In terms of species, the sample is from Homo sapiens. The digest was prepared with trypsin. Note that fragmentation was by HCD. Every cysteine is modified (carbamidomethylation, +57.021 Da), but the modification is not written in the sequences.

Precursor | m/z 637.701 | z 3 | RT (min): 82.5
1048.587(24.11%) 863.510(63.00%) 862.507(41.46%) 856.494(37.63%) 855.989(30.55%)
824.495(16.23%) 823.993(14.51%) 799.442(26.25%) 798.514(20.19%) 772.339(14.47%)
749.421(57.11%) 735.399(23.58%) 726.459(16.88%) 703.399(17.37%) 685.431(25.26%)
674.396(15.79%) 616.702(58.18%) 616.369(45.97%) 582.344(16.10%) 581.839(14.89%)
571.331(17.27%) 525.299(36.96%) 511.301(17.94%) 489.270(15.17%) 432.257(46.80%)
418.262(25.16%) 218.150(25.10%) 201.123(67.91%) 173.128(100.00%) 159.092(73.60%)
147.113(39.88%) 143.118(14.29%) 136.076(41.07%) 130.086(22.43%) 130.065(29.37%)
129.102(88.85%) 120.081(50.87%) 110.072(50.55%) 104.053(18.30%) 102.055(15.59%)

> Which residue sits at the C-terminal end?
Lysine, symbol K.

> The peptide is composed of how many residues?
Residue count: 17.

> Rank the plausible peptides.
  SLLKNLGHWLGM[Oxidation]ITLAK, 99%

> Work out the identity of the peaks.
imm(M) = 104.053, imm(H) = 110.072, y1-H2O = 129.102, y1-NH3 = 130.086, y1 = 147.113, imm(W) = 159.092, a2 = 173.128, b2 = 201.123, y2 = 218.150, b8²⁺ = 432.257, b9²⁺ = 525.299, b10²⁺ = 581.839, b10²⁺ isotope = 582.344, parent-CH4SO³⁺ = 616.369, parent-CH4SO³⁺ isotope = 616.702, y6-H2O = 674.396, y13-CH4SO²⁺ = 703.399, y13²⁺ = 735.399, y7 = 749.421, y14²⁺ = 799.442, y15-CH4SO²⁺ = 823.993, y15-CH4SO²⁺ isotope = 824.495, y15²⁺ = 855.989, y15²⁺ isotope = 856.494, y8 = 862.507, b8 = 863.510, y9 = 1048.587

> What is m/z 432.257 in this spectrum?
m/z 432.257 represents b8²⁺, namely the first 8 residues (SLLKNLGH), charge 2+.